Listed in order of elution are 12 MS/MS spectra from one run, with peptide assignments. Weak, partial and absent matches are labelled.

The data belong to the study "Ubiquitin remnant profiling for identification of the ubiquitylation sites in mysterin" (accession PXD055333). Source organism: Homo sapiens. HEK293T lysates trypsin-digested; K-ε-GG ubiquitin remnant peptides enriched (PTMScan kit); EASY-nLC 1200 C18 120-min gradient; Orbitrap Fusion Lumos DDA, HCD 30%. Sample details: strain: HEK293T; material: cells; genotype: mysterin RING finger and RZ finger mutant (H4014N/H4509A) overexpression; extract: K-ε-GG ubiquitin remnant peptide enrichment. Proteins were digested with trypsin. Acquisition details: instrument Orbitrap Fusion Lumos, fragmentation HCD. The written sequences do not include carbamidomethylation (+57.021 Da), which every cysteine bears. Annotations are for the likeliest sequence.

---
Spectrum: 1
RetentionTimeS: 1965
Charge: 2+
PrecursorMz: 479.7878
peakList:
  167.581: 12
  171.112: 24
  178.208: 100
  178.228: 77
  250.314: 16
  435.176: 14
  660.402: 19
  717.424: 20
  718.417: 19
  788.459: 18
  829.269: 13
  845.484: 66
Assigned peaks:
- b_2, 171.112
- y_5, 660.402
- y_6, 717.424
- y_7, 788.459
- y_8, 845.484
Possible sequences:
  IGAGASK(gg)LK: strong, 95%
  IGAGASKLK(gg): very weak, 5%
Positional isomers that this scan does not fully resolve.
Modifications: a diglycine remnant of ubiquitin on K7
Calculated monoisotopic mass: 957.5607 Da
Matched intensity: 37%
Protein match: Rho GTPase-activating protein 17 (ARHGAP17, Q68EM7)

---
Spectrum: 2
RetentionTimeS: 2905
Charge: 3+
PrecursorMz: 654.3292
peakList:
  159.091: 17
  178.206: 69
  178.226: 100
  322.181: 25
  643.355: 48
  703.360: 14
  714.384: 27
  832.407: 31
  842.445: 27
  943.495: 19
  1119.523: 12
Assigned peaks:
- immonium W, 159.091
- y_4++, 322.181
- y_4, 643.355
- b_7, 703.360
- y_5, 714.384
- b_8, 832.407
- y_6, 842.445
- y_7, 943.495
- b_10, 1119.523
Possible sequences:
  KDSSSVVEWTQAPK(gg)ER: strong, 90%
Modifications: a diglycine remnant of ubiquitin on K14
Calculated monoisotopic mass: 1959.9650 Da
Matched intensity: 57%
Protein match: TBC1 domain family member 15 (TBC1D15, Q8TC07)

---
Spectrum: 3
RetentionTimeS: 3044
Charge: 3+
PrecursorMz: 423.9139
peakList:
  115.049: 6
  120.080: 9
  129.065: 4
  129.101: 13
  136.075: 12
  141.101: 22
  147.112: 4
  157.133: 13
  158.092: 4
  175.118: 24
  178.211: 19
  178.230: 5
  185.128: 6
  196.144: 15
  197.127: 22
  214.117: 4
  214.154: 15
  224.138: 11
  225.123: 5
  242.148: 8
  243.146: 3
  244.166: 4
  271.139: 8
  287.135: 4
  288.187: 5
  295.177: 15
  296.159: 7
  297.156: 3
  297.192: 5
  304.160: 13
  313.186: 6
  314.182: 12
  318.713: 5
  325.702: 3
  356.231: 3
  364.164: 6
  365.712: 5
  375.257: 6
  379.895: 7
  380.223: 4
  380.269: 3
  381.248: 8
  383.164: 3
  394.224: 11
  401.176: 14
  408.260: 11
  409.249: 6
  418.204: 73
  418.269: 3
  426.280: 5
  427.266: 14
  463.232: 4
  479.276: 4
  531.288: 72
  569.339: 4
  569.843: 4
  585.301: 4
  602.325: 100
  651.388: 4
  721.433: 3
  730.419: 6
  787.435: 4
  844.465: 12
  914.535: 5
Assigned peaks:
- int. LA-CO, 157.133
- y_1-NH3, 158.092
- y_1, 175.118
- int. LA, 185.128
- a_2, 214.154
- b_2-H2O, 224.138
- b_2-NH3, 225.123
- b_2, 242.148
- y_2-NH3, 287.135
- b_3-H2O, 295.177
- b_3-NH3, 296.159
- y_2, 304.160
- b_3, 313.186
- int. K(gg)A, 314.182
- b_5-H2O++, 325.702
- int. LK(gg), 356.231
- y_3-NH3, 401.176
- b_4-H2O, 408.260
- y_3, 418.204
- int. ALK(gg), 427.266
- y_7++, 479.276
- y_4, 531.288
- y_5-NH3, 585.301
- y_5, 602.325
- b_6-H2O, 721.433
- y_6, 844.465
Possible sequences:
  QLALK(gg)ALNER: very strong, 99%
Modifications: a diglycine remnant of ubiquitin on K5
Calculated monoisotopic mass: 1268.7201 Da
Matched intensity: 63%
Protein match: Transmembrane protein 115 (TMEM115, Q12893)

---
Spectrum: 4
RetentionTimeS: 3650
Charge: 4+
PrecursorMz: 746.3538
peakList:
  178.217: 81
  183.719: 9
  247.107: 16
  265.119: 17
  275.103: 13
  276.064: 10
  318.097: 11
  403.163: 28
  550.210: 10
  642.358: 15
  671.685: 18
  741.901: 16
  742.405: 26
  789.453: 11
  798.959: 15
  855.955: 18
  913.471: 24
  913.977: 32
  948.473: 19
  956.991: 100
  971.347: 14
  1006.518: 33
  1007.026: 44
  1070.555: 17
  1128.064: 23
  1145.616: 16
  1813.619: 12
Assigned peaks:
- a_2, 265.119
- b_2-H2O, 275.103
- int. CD, 276.064
- b_3-H2O, 403.163
- y_12++, 741.901
- y_12++ isotope, 742.405
- y_14++, 855.955
- y_15++, 913.471
- y_15++ isotope, 913.977
- y_16-NH3++, 948.473
- y_16++, 956.991
- b_8, 971.347
- y_17++, 1006.518
- y_17++ isotope, 1007.026
- y_19++, 1070.555
- y_20++, 1128.064
- y_9, 1145.616
Possible sequences:
  EYQFCDGAVSDDLSIHSK(gg)QIEGNKK: weak, 45%
  EYQFCDGAVSDDLSIHSKQIEGNK(gg)K: very weak, 35%
  anything else: very weak, 20%
Positional isomers that this scan does not fully resolve.
Protein match: Zinc finger MYM-type protein 1 (ZMYM1, Q5SVZ6)

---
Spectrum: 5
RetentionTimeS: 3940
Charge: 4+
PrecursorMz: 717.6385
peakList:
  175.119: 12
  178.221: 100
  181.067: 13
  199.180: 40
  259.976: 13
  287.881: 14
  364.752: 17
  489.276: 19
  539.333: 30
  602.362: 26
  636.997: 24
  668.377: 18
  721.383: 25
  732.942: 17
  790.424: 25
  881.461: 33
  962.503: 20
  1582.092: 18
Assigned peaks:
- y_1, 175.119
- a_2, 199.180
- y_5, 489.276
- y_6, 602.362
- b_12++, 721.383
- y_8, 790.424
Possible sequences:
  LIPESSGK(gg)IHQHILPQGQGMLSGIGR: weak, 60%
  anything else: weak, 40%

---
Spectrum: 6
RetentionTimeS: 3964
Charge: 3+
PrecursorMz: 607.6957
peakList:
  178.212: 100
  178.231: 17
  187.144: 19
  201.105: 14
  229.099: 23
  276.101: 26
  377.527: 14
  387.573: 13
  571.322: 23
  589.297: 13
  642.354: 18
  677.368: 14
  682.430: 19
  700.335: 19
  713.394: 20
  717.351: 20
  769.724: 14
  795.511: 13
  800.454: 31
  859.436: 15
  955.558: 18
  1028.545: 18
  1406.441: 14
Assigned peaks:
- y_5, 571.322
- y_6, 642.354
- b_6, 682.430
- y_7, 713.394
- b_7, 795.511
Possible sequences:
  RVAELLLAK(gg)AAGPELR: strong, 90%
Modifications: a diglycine remnant of ubiquitin on K9
Calculated monoisotopic mass: 1820.0632 Da
Matched intensity: 19%
Protein match: Queuosine 5'-phosphate N-glycosylase/hydrolase (QNG1, Q5T6V5)

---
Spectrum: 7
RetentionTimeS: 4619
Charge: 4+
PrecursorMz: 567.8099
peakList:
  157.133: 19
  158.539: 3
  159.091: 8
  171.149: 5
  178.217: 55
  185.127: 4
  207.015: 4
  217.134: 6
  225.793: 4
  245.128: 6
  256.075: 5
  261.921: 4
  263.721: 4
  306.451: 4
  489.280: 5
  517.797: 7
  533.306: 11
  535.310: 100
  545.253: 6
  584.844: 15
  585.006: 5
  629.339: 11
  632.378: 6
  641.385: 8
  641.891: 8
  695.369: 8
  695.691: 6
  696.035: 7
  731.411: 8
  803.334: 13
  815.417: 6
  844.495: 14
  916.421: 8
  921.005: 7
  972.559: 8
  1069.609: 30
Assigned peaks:
- a_2, 157.133
- immonium W, 159.091
- b_2, 185.127
- int. PF-CO, 217.134
- int. PF, 245.128
- y_4, 489.280
- y_8++, 535.310
- int. PFWN, 545.253
- y_9++, 584.844
- y_10-H2O++, 632.378
- y_10++, 641.385
- y_10++ isotope, 641.891
- y_16+++, 695.369
- y_5, 731.411
- int. PFWNEE, 803.334
- y_6, 844.495
- y_7, 972.559
- y_8, 1069.609
Possible sequences:
  ALPFWNEEIVPQIK(gg)EGKR: moderate, 80%
  ALPFWNEEIVPQIKEGK(gg)R: very weak, 10%
Positional isomers that this scan does not fully resolve.

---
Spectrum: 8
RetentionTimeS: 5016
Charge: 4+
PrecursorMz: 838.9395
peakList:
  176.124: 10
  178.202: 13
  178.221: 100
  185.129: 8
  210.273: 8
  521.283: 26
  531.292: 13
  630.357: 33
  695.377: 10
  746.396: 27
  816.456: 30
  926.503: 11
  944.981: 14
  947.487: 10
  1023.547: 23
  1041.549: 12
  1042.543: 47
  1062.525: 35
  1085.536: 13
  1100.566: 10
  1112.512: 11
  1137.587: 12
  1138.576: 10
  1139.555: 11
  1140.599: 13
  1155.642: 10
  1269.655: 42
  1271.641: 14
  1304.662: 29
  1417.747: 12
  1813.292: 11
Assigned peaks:
- b_2, 185.129
- b_5, 521.283
- y_5, 531.292
- y_6, 630.357
- b_8, 746.396
- y_8, 816.456
- b_11, 1041.549
- y_18++, 1042.543
- y_10, 1062.525
- b_13, 1269.655
- y_11, 1304.662
- y_12, 1417.747
Possible sequences:
  LAQAHPAGPPTLDPVNDLQLK(gg)DMSVVEGGLR: strong, 90%
Modifications: a diglycine remnant of ubiquitin on K21
Calculated monoisotopic mass: 3351.7245 Da
Matched intensity: 50%
Protein match: Superkiller complex protein 2 (SKIC2, Q15477)

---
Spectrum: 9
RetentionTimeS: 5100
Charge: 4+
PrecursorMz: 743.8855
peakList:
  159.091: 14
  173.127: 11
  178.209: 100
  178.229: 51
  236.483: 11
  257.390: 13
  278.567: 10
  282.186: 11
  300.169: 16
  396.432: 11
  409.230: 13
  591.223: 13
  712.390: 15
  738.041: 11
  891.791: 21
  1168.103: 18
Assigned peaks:
- immonium W, 159.091
- b_2, 300.169
- y_3, 409.230
- y_6, 712.390
- y_22+++, 891.791
Possible sequences:
  IWPEIK(gg)VPRPDALDNESWGFVHPR: weak, 60%
  anything else: weak, 40%

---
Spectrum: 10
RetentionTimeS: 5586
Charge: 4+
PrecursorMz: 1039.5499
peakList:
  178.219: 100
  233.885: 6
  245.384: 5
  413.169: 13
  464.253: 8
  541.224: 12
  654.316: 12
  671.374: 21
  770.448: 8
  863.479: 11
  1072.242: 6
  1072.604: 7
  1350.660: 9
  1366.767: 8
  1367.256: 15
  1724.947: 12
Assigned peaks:
- b_4, 413.169
- b_5, 541.224
- b_6, 654.316
- y_6, 671.374
- y_7, 770.448
- y_26++, 1366.767
- y_15, 1724.947
Possible sequences:
  (pyro)-QETAQISSNPPTSVPTAPALSSVIAPK(gg)NSTVTLVPEQIGK: weak, 60%
  anything else: weak, 40%

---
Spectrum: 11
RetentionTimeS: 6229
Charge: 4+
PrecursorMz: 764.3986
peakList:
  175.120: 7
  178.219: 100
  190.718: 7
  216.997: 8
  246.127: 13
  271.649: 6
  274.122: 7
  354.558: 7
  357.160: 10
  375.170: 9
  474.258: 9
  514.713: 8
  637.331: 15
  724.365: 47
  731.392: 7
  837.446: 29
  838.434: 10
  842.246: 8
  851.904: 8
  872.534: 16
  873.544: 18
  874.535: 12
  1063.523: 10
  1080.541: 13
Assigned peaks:
- y_1, 175.120
- a_2, 246.127
- b_2, 274.122
- b_3-H2O, 357.160
- b_3, 375.170
- y_5, 637.331
- y_6, 724.365
- y_7, 837.446
- y_9, 1080.541
Possible sequences:
  CLTLGSLGHK(gg)VYSLLFADQLSYEVAR: strong, 90%
Modifications: a diglycine remnant of ubiquitin on K10
Calculated monoisotopic mass: 3053.5644 Da
Matched intensity: 39%
Protein match: E3 ubiquitin-protein ligase RNF213 (RNF213, Q63HN8)

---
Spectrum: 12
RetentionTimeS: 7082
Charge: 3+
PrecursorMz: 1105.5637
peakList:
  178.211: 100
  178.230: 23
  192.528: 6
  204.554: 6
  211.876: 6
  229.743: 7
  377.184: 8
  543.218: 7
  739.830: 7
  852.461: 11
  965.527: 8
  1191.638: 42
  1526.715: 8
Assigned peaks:
- b_3, 377.184
- y_8, 852.461
- y_9, 965.527
- y_11, 1191.638
Possible sequences:
  NYVALQILQQTFFEGDQQPEIIFGSGFPK: weak, 60%
  anything else: weak, 40%